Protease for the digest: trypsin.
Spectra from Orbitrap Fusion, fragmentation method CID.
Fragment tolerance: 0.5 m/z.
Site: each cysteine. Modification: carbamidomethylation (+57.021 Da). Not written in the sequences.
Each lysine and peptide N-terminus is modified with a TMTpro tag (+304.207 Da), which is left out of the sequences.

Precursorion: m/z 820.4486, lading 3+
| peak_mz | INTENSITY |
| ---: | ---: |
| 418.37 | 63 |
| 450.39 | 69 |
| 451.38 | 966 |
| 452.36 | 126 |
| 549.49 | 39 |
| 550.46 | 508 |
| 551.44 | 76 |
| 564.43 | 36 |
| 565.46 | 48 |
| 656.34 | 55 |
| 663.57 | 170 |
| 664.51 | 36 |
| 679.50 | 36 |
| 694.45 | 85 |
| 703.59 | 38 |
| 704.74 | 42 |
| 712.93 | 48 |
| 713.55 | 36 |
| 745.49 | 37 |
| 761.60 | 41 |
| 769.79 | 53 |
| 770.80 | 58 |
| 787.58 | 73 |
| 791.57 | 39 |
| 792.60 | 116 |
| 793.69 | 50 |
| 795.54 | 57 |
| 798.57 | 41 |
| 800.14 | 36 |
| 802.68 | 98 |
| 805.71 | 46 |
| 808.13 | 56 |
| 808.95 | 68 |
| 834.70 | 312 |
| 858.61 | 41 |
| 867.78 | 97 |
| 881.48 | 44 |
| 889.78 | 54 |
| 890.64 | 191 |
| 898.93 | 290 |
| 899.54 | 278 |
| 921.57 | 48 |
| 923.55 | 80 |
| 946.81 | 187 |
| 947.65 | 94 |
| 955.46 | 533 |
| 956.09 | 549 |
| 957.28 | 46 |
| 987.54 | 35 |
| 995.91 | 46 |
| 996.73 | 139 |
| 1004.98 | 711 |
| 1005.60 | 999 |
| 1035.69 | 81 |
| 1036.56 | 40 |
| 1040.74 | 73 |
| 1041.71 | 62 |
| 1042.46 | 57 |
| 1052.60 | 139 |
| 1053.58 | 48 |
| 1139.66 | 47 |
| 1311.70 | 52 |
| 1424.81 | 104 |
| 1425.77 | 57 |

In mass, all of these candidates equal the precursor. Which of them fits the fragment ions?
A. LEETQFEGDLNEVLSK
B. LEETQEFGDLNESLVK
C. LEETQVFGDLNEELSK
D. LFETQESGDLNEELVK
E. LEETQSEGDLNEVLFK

Select D (LFETQESGDLNEELVK).

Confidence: near certain
Interpreted peaks: 418.37: b1; 451.38: y1; 452.36: y1 isotope; 550.46: y2; 551.44: y2 isotope; 565.46: b2; 656.34: b9++; 663.57: y3; 664.51: y3 isotope; 694.45: b3; 712.93: b10++; 792.60: y4; 793.69: y4 isotope; 795.54: b4; 834.70: b12++; 898.93: b13++; 921.57: y5; 923.55: b5; 946.81: b14-H2O++; 955.46: b14++; 1004.98: b15++; 1035.69: y6; 1036.56: y6 isotope; 1052.60: b6; 1053.58: b6 isotope; 1139.66: b7; 1311.70: b9; 1424.81: b10; 1425.77: b10 isotope